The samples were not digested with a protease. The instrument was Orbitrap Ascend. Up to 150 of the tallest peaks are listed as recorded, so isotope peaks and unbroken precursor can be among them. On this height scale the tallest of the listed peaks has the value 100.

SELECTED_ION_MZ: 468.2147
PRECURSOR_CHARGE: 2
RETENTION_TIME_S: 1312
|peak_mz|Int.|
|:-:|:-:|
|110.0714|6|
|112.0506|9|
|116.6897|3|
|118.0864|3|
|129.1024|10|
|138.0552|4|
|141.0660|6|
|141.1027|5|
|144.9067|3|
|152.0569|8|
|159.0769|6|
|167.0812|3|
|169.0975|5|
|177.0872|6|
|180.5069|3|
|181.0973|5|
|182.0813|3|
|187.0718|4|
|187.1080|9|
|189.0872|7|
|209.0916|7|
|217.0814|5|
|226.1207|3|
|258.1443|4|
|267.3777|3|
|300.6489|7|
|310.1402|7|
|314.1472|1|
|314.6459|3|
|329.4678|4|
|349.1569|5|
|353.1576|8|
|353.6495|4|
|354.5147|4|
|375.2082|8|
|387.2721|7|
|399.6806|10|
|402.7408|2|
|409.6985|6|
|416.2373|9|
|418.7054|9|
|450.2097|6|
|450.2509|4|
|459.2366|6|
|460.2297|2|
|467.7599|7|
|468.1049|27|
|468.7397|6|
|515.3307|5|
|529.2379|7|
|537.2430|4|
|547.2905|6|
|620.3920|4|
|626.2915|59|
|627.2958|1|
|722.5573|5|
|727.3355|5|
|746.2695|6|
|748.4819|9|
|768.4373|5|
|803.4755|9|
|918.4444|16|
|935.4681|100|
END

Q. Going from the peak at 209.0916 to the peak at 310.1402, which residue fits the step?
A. A gap of 101.0486 fits threonine (T), residue mass 101.0477.

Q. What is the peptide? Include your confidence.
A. [Gln->pyro-Glu]-QPTPSQHSA
ID confidence: 0.99

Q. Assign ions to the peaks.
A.
110.07	Imm-H
159.08	y2-H2O
177.09	y2
181.10	a2
209.09	b2
310.14	b3
314.15	y3
353.16	internal SQH
450.21	internal PSQH
529.24	y5
537.24	internal PSQHS
626.29	y6
627.30	y6+i
727.34	y7

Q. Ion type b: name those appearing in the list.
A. b2 and b3.

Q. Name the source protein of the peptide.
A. Coiled-coil domain-containing protein 6 (CCDC6, Q16204), residues 460 to 468.

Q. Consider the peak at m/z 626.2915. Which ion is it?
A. Assignment for m/z 626.2915: y6, i.e. the last 6 residues (PSQHSA), charge 1+.

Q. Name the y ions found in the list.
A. y2, y3, y5, y6 and y7.